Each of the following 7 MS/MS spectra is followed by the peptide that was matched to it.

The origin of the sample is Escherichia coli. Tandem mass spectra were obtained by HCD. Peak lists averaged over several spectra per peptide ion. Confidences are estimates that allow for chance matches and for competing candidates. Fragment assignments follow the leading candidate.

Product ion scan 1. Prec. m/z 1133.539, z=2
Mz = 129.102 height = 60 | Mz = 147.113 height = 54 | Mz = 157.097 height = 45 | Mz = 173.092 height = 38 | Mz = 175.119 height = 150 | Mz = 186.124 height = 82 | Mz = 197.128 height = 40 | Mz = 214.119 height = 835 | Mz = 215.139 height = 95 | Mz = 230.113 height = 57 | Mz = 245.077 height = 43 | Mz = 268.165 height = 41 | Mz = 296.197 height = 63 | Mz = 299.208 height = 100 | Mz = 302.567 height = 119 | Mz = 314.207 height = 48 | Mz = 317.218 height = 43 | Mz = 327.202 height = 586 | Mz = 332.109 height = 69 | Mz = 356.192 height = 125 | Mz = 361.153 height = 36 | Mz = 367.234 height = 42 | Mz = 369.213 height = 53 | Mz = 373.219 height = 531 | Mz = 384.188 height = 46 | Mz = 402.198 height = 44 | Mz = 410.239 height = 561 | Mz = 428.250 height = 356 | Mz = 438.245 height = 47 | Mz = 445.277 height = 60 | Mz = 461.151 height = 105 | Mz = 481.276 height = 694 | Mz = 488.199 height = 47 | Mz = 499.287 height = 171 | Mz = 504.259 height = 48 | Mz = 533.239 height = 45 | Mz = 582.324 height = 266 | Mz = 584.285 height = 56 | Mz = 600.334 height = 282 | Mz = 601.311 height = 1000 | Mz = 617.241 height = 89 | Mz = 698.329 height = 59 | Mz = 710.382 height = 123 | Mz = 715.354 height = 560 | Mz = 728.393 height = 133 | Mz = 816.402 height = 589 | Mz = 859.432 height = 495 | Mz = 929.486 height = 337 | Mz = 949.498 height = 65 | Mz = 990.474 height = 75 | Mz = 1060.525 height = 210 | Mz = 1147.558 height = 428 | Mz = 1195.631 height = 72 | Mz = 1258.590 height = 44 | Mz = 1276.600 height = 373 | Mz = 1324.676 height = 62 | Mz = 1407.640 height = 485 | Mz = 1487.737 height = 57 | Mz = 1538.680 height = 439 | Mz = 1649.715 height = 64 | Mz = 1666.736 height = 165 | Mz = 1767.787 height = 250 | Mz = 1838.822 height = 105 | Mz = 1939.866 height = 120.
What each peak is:
175.119 y1+
373.219 y3+
504.259 y4+
601.311 y5+
715.354 y6+
816.402 y7+
929.486 y8+
1060.525 y9+
1147.558 y10+
1276.600 y11+
1407.640 y12+
1538.680 y13+
1666.736 y14+
1767.787 y15+
1838.822 y16+
1939.866 y17+
214.119 b2+
327.202 b3+
428.250 b4+
499.287 b5+
600.334 b6+
728.393 b7+
859.432 b8+
990.474 b9+
356.192 y3-NH3+
584.285 y5-NH3+
698.329 y6-NH3+
1258.590 y11-H2O+
1649.715 y14-NH3+
410.239 b4-H2O+
481.276 b5-H2O+
582.324 b6-H2O+
710.382 b7-H2O+
186.124 a2+
299.208 a3+
173.092 internal-TA
197.128 internal-IT-H2O
215.139 internal-IT
230.113 internal-TQ
296.197 internal-VIT-H2O
314.207 internal-VIT
361.153 internal-TQM
402.198 internal-TATQ
Call: (+43.01)-AVITATQMMESMITNPMPTR (prob. 0.99)
PTMs: carbamylation on the N-terminus; Chemical formula: C93H160N26O31S4; Intensity explained: 90%; Protein: Pyruvate kinase II (pykA, P21599)

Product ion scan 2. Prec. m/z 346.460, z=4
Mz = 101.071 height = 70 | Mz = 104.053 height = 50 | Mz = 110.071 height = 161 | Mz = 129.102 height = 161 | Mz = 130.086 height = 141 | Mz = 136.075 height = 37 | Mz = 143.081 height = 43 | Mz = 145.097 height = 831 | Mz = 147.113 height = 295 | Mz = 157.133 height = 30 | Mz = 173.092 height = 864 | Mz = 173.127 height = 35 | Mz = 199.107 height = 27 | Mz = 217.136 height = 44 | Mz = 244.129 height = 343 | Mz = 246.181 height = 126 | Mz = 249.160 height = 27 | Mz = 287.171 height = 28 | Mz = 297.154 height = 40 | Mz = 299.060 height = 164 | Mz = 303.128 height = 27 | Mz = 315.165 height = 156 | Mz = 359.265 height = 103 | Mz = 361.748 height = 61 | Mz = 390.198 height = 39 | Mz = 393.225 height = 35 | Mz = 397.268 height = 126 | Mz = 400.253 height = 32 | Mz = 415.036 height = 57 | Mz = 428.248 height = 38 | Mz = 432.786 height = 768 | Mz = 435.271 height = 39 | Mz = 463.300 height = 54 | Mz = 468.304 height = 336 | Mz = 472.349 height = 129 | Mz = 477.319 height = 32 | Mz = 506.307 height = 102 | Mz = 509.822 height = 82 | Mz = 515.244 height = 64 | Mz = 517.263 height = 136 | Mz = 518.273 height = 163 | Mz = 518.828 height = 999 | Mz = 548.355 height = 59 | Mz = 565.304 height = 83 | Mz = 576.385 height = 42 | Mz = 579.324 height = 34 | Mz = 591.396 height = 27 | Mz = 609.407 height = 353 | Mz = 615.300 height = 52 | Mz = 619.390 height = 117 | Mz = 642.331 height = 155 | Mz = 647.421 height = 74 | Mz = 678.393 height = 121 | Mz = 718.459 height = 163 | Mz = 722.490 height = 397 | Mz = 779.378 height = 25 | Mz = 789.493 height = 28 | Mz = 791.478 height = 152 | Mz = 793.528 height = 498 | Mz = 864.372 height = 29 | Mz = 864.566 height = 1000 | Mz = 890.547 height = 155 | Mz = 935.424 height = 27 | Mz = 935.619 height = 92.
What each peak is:
147.113 y1+
246.181 y2+
359.265 y3+
472.349 y4+
609.407 y5+
722.490 y6+
361.748 y6++
793.528 y7+
397.268 y7++
864.566 y8+
432.786 y8++
468.304 y9++
518.828 y10++
129.102 y1-H2O+
130.086 y1-NH3+
509.822 y10-H2O++
143.081 internal-AA
145.097 internal-TA-CO
173.092 internal-TA
244.129 internal-TAA
315.165 internal-TAAA
393.225 internal-AALH
435.271 internal-ALHI
463.300 internal-HILV
477.319 internal-LHIL
104.053 imm M
110.071 imm H
Call: M(+15.99)AKTAAALHILVK (prob. 0.99)
PTMs: oxidation on M1; Chemical formula: C62H111N17O16S; Intensity explained: 76%; Protein: Peptidyl-prolyl cis-trans isomerase C (ppiC, P0A9L5)

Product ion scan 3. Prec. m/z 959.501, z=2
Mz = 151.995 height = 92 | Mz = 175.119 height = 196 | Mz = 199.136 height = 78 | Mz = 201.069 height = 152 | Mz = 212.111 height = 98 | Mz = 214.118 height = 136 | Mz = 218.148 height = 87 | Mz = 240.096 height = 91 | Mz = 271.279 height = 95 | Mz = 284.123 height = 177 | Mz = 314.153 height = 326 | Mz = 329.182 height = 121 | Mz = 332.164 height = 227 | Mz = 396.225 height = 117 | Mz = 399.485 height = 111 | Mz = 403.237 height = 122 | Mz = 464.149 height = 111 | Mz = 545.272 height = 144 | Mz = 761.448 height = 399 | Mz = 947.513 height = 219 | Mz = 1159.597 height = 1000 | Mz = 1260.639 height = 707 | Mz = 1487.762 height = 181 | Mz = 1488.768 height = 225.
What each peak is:
175.119 y1+
761.448 y7+
947.513 y9+
1159.597 y11+
1260.639 y12+
1487.762 y14+
332.164 b3+
545.272 b5+
201.069 b2-H2O+
314.153 b3-H2O+
214.118 internal-VN
284.123 internal-PDA
329.182 internal-NIT
1488.768 y14+ 13C
Call: MSLVNITPDADGTTLTLR (prob. 0.90)
PTMs: none; Chemical formula: C81H140N22O29S; Intensity explained: 81%; Protein: Uncharacterized lipoprotein YajI (yajI, P46122)

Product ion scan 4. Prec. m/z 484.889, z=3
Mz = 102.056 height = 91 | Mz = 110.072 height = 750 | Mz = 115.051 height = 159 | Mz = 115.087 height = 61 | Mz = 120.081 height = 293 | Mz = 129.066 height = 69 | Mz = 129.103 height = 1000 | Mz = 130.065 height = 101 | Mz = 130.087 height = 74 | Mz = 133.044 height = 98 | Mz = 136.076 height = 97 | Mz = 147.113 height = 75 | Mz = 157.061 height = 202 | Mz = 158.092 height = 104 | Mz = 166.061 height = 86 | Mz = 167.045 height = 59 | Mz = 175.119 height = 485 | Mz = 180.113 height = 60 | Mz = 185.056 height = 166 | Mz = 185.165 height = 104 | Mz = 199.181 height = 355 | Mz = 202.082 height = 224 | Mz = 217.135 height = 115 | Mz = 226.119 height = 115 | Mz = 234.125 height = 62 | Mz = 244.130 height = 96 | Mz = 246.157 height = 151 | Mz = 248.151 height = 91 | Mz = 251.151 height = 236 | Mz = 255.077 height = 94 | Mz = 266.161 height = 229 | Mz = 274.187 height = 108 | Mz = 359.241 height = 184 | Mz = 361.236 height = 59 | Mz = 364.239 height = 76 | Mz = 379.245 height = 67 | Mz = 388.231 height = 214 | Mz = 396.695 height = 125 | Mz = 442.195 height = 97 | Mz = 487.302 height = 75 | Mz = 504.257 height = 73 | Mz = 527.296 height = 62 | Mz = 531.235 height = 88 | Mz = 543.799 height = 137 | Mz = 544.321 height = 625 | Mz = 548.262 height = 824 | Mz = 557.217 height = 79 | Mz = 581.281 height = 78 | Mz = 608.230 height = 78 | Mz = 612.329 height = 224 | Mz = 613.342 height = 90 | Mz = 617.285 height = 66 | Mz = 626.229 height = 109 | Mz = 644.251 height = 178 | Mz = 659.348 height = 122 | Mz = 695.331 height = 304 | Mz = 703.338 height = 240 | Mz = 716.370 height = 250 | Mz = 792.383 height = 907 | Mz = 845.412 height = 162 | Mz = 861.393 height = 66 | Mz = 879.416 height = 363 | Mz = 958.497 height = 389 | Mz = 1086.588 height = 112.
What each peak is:
175.119 y1+
274.187 y2+
388.231 y3+
548.262 y4+
695.331 y5+
792.383 y6+
396.695 y6++
879.416 y7+
504.257 y8++
202.082 b2+
158.092 y1-NH3+
531.235 y4-NH3+
617.285 y10-H2O++
185.056 b2-NH3+
557.217 b5-NH3+
644.251 b6-NH3+
102.056 imm E
120.081 imm F
133.044 imm C(cam)
Call: SNEDKSPFC(+57.02)NVR (prob. 0.99)
PTMs: carbamidomethylation on C9; Chemical formula: C59H93N19O22S; Intensity explained: 38%

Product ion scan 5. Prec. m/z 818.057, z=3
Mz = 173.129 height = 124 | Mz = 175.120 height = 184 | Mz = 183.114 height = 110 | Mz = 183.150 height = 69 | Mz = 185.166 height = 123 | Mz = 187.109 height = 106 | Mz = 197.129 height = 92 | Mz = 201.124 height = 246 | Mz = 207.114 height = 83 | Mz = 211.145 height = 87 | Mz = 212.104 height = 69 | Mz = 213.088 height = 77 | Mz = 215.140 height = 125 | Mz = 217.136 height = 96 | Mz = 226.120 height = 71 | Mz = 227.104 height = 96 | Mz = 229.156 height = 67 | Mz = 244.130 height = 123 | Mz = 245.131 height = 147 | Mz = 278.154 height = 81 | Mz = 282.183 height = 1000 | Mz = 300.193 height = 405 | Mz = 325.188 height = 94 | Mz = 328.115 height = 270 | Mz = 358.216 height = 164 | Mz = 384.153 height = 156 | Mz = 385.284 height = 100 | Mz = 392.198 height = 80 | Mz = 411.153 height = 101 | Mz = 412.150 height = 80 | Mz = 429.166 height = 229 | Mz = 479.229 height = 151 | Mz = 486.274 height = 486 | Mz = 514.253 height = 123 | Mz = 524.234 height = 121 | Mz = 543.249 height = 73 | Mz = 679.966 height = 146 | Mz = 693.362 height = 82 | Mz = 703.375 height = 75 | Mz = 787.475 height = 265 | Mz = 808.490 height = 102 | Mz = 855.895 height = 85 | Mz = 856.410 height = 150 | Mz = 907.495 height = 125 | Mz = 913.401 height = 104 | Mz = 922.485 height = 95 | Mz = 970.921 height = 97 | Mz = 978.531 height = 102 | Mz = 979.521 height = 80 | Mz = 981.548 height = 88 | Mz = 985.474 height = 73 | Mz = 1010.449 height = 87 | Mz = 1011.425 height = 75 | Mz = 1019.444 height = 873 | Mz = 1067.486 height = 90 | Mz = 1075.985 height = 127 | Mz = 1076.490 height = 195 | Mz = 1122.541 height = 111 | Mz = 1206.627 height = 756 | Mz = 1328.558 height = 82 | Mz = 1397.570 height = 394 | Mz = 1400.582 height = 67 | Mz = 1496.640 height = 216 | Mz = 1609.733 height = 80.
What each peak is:
278.154 y2+
392.198 y3+
479.229 y4+
693.362 y6+
985.474 y8+
201.124 b2+
300.193 b3+
183.114 b2-H2O+
282.183 b3-H2O+
173.129 a2+
328.115 internal-PDD
429.166 internal-PDDT
Call: LSVLPDDTLVCCAHEYTLSNMK (prob. 0.90)
PTMs: none; Chemical formula: C105H170N26O35S3; Intensity explained: 27%

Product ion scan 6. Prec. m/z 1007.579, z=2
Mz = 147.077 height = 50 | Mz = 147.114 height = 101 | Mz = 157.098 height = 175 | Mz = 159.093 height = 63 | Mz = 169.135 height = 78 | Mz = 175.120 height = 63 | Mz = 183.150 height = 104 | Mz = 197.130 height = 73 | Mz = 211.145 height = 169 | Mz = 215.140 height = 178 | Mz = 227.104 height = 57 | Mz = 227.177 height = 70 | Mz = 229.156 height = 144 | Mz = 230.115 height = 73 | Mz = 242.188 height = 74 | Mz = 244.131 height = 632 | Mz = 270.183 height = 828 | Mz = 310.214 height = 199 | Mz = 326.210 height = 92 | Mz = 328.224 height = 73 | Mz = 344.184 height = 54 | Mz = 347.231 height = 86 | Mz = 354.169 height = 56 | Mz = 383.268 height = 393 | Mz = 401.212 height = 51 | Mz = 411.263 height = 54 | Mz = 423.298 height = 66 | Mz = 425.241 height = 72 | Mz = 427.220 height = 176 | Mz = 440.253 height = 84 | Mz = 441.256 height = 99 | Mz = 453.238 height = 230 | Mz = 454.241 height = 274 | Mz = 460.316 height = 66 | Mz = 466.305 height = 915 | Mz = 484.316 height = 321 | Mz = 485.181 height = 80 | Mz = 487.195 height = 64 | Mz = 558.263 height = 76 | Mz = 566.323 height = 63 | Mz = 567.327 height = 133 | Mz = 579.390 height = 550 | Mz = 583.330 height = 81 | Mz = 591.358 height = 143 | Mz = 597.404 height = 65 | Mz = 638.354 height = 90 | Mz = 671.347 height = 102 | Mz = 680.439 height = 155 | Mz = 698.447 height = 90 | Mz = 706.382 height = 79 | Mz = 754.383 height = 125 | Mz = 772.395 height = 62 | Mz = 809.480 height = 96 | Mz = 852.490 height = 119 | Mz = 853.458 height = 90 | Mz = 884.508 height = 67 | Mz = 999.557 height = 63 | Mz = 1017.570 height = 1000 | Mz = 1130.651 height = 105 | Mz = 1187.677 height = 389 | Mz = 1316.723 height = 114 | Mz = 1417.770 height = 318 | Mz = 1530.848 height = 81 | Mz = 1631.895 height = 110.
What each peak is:
147.114 y1+
347.231 y3+
460.316 y4+
591.358 y5+
706.382 y6+
1017.570 y9+
1130.651 y10+
1187.677 y11+
1316.723 y12+
1417.770 y13+
1530.848 y14+
1631.895 y15+
157.098 b1+
270.183 b2+
383.268 b3+
484.316 b4+
597.404 b5+
698.447 b6+
884.508 b8+
229.156 y2-NH3+
999.557 y9-H2O+
466.305 b4-H2O+
579.390 b5-H2O+
680.439 b6-H2O+
809.480 b7-H2O+
242.188 a2+
183.150 internal-IP-CO
197.130 internal-IT-H2O
211.145 internal-IP
215.140 internal-IT
227.177 internal-II
310.214 internal-IIT-H2O
328.224 internal-IIT
344.184 internal-ITE
427.220 internal-PTLD
558.263 internal-PTLDM
671.347 internal-PTLDML
Call: (+43.01)-LIITITEGIPTLDMLTVK (prob. 0.99)
PTMs: carbamylation on the N-terminus; Chemical formula: C91H160N20O28S; Intensity explained: 72%; Protein: Succinate--CoA ligase [ADP-forming] subunit alpha (sucD, P0AGE9)

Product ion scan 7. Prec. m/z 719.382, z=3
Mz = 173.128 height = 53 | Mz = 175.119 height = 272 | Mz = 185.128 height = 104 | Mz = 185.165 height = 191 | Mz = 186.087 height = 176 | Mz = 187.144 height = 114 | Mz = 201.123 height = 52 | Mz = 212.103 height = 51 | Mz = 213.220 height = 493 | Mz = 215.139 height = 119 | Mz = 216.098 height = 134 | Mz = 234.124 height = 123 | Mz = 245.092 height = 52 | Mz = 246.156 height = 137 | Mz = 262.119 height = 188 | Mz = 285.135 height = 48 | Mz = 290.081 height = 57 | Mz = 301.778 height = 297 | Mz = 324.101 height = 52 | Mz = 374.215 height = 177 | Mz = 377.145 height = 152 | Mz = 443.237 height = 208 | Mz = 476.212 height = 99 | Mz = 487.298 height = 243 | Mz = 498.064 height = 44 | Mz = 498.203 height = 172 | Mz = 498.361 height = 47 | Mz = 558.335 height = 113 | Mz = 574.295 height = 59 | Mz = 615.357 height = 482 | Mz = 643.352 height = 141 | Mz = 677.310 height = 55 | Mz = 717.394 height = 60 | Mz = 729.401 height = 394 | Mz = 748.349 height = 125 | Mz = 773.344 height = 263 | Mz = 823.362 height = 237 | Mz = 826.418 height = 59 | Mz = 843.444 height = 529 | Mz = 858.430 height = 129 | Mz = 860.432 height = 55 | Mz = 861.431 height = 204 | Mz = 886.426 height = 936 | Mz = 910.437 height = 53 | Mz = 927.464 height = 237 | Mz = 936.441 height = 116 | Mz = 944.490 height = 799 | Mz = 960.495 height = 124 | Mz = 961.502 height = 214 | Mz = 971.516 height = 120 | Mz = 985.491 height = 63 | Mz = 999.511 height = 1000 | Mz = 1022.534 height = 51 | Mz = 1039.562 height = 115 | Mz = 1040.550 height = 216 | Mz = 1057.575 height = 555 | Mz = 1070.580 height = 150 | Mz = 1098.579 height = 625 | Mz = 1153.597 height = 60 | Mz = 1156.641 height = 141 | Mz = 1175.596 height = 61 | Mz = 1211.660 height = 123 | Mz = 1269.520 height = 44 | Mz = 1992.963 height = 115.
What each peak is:
175.119 y1+
246.156 y2+
374.215 y3+
487.298 y4+
558.335 y5+
615.357 y6+
729.401 y7+
843.444 y8+
944.490 y9+
1057.575 y10+
1156.641 y11+
643.352 y18+++
826.418 y8-NH3+
927.464 y9-NH3+
1039.562 y10-H2O+
1040.550 y10-NH3+
201.123 a2+
Call: LDR(+0.98)DSEGLLVLTNNGALQAR (prob. 0.98)
PTMs: citrullination on R3; Chemical formula: C90H154N28O33; Intensity explained: 37%; Protein: Ribosomal large subunit pseudouridine synthase E (rluE, P75966)